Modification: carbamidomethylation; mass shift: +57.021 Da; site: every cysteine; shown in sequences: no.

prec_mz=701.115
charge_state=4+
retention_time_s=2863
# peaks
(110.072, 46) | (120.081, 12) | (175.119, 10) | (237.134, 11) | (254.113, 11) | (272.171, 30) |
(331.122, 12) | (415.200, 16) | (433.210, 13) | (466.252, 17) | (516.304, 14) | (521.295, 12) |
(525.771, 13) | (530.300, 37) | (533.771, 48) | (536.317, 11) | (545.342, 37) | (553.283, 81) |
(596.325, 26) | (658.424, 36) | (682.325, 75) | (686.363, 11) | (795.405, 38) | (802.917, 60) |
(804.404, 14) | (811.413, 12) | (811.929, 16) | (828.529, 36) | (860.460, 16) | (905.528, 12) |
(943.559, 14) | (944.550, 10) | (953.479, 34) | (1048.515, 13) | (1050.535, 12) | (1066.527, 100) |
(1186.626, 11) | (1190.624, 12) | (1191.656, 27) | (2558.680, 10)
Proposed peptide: LSVHVTALTHMPTFSIP[+15.9949]GTLESGHPR (confidence 85%)
Calculated mass: 2800.4330 Da; Intensity explained: 64%; Species: Homo sapiens; Neutral mass: 2800.431 Da; Residues the ladder does not order: L1-V5, T6-H10, P12-I16, G18-T19, G23-H24
Fragment assignments:
- y1, 175.119
- y2, 272.171
- y4, 466.252
- y5, 553.283
- y6, 682.325
- y7, 795.405
- y9, 953.479
- y10, 1066.527
- y10++, 533.771
- b5, 536.317
- b10++, 530.300
- b11, 1190.624
- y10-H2O, 1048.515
- b10-H2O++, 521.295
- b15-H2O++, 802.917
- int(VH), 237.134
- int(PTFS), 433.210
- imm H, 110.072
- imm F, 120.081

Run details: Taxon: Homo sapiens. Protein digestion was performed with trypsin. Fragmentation used: HCD.